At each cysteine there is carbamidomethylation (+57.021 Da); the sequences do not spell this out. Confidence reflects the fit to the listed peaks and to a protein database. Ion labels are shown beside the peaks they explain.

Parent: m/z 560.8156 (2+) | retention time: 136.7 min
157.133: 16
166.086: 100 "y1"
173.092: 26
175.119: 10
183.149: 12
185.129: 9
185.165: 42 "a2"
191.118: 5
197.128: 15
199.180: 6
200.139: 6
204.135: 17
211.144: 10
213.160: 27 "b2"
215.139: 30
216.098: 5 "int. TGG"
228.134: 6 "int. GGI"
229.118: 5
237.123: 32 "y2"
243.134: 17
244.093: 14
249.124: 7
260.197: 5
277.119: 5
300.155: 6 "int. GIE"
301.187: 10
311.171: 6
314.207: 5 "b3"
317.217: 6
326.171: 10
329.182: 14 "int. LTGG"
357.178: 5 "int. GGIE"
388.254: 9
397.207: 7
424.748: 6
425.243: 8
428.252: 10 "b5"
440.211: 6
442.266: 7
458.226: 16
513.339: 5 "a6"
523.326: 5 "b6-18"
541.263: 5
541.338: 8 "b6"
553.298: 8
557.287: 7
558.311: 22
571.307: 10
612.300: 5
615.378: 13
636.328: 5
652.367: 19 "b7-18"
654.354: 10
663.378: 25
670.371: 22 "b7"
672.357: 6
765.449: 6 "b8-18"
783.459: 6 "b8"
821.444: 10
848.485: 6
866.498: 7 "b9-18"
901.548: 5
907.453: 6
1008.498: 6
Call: VLTGGIEITAF, probability 99%
Modified residues: none | Molecular formula: C52H85N11O16 | Theoretical neutral mass: 1119.6176 Da | Precursor mass error: -0.8 ppm | Bonds covered: 8 of 10 | Taxon: Aquifex aeolicus | Precursor neutral mass: 1119.617 Da

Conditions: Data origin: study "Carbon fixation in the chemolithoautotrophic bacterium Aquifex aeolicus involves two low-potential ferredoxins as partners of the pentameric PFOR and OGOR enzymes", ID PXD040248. This sample is of Aquifex aeolicus origin. Experimental condition: strain: VF5; material: cells; medium: SME mineral medium with thiosulfate under H2/CO2; time: late exponential phase; extract: total protein extract (5% SDS), S-Trap digestion. Digestion: trypsin. Data were collected with HCD fragmentation on Q Exactive.